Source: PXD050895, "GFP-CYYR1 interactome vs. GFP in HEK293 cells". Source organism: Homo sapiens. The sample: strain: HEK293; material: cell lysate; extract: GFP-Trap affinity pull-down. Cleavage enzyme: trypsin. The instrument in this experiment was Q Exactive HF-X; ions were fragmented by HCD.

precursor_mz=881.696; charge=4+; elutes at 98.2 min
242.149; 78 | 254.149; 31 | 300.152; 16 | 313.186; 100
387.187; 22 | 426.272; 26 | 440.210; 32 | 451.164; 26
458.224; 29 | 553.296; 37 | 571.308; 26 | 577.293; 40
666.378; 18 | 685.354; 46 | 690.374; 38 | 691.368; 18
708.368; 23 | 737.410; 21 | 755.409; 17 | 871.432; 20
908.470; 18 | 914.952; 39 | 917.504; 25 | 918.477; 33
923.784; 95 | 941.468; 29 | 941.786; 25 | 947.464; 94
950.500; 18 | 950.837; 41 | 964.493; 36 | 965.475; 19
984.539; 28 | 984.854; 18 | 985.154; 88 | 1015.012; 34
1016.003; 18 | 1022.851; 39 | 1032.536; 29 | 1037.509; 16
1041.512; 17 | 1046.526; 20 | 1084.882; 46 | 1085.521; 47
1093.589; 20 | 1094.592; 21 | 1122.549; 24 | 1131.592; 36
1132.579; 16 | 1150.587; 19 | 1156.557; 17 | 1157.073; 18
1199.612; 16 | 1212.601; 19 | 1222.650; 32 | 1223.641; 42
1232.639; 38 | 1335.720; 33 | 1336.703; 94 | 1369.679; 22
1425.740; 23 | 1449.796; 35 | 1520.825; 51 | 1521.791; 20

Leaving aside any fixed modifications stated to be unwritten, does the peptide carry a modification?
No, there is none to report.

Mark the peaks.
577.293 -> y5 | 690.374 -> y6 +L | 917.504 -> y8 +QV | 1032.536 -> y9 +D | 1131.592 -> y10 +V | 1232.639 -> y11 +T | 685.354 -> y12^2 +H | 871.432 -> y16^2 | 914.952 -> y17^2 +S | 964.493 -> y18^2 +V | 1015.012 -> y19^2 +T | 1156.557 -> y21^2 +PW | 923.784 -> y25^3 | 947.464 -> y26^3 +A | 985.154 -> y27^3 +L | 1022.851 -> y28^3 +L | 1046.526 -> y29^3 +A | 1084.882 -> y30^3 +D | 1122.549 -> y31^3 +L | 387.187 -> b4 | 458.224 -> b5 +A | 571.308 -> b6 +L | 1212.601 -> b12 | 254.149 -> b3-H2O | 440.210 -> b5-H2O | 553.296 -> b6-H2O | 666.378 -> b7-H2O | 737.410 -> b8-H2O | 242.149 -> internal-LAG | 300.152 -> internal-LDA

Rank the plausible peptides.
GTLDALLAGERDPWTVSSEGVHTVDQVLSEVSR
Chance of being right: 0.99

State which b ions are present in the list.
b4, b5, b6 and b12.